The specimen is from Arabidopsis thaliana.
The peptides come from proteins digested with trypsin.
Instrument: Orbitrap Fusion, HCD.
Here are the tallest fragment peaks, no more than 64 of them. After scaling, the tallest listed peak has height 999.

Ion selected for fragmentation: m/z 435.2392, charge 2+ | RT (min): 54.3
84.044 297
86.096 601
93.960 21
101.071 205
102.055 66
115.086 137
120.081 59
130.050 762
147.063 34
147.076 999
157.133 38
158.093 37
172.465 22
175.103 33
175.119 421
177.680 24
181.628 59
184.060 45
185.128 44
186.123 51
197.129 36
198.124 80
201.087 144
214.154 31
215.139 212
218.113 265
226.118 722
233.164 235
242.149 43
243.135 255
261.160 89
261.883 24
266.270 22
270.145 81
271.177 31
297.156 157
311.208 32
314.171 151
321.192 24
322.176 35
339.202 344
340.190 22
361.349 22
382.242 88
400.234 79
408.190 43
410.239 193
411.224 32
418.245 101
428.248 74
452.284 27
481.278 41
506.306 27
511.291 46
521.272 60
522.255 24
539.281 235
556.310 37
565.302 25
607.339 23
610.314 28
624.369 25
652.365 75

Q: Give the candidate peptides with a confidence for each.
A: LEAPQLAQ 0.98

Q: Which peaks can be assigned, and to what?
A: 84.044 is immonium E-H2O, 86.096 is immonium L/I, 101.071 is immonium Q, 102.055 is immonium E, 130.050 is y1-NH3, 147.076 is y1, 157.133 is LA-CO internal, 185.128 is LA internal, 198.124 is PQ-CO internal, 201.087 is y2-NH3, 214.154 is QL-CO internal, 215.139 is a2, 218.113 is y2, 226.118 is PQ internal, 242.149 is QL internal, 243.135 is b2, 297.156 is APQ internal, 314.171 is b3, 339.202 is PQL internal, 410.239 is APQL internal, 411.224 is b4, 511.291 is a5, 521.272 is b5-H2O, 522.255 is b5-NH3, 539.281 is b5, 556.310 is y5, 610.314 is y6-NH3, 624.369 is a6, 652.365 is b6

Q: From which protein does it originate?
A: ATP synthase subunit delta, chloroplastic (ATPD, Q9SSS9), residues 163 to 170.